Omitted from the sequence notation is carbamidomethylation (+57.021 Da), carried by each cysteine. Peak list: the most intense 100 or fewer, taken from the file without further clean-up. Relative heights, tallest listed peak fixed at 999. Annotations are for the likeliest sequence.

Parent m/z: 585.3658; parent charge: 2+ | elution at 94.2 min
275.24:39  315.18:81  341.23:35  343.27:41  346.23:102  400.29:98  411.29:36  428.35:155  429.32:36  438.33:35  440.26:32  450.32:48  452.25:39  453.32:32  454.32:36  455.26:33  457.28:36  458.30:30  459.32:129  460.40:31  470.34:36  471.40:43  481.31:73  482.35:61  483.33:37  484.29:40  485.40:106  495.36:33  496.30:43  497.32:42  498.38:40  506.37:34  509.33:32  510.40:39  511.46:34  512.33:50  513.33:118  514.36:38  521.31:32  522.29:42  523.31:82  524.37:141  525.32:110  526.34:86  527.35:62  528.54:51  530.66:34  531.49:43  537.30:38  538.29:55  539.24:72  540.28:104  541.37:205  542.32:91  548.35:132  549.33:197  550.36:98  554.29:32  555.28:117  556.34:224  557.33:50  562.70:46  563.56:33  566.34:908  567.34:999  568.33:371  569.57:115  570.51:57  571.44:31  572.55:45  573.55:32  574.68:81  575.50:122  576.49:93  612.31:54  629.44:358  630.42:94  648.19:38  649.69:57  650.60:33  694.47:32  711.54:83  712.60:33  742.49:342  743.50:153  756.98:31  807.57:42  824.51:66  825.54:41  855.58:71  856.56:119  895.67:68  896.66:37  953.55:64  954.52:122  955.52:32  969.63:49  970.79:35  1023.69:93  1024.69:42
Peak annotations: 346.23 is y3 +KAK, 459.32 is y4 +L, 742.49 is y7 +VPS, 856.56 is y8 +N, 969.63 is y9 +L, 485.40 is y9(2+), 428.35 is b4, 711.54 is b7 +VPS, 824.51 is b8 +L, 1023.69 is b10 +KA, 411.29 is b4-NH3, 509.33 is b5-H2O, 510.40 is b5-NH3, 694.47 is b7-NH3, 400.29 is a4, 429.32 is b4 M+1, 460.40 is y4 M+1, 712.60 is b7 M+1, 743.50 is y7 M+1, 825.54 is b8 M+1, 970.79 is y9 M+1, 1024.69 is b10 M+1
Hits:
* LSLNVPSLKAK (strong, 90%)
Modifications: none
Formula: C53H96N14O15
Calculated monoisotopic mass: 1168.7180 Da
Matched intensity: 20%
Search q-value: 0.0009
Measured neutral mass: 1168.717 Da
Stretches of unproven order: L1-S2, V5-S7, K9-A10

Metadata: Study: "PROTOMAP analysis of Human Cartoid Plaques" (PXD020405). Biological source: Homo sapiens. Sample conditions: material: carotid atherosclerotic plaque tissue; clinical group: carotid atherosclerosis; method: SDS-PAGE in-gel tryptic digest, label-free LC-MS/MS; fraction: gel band 10. Enzymatic digestion was performed using trypsin. Fragmentation mode: CID. Low-resolution MS/MS; allow 0.5 m/z on fragment masses.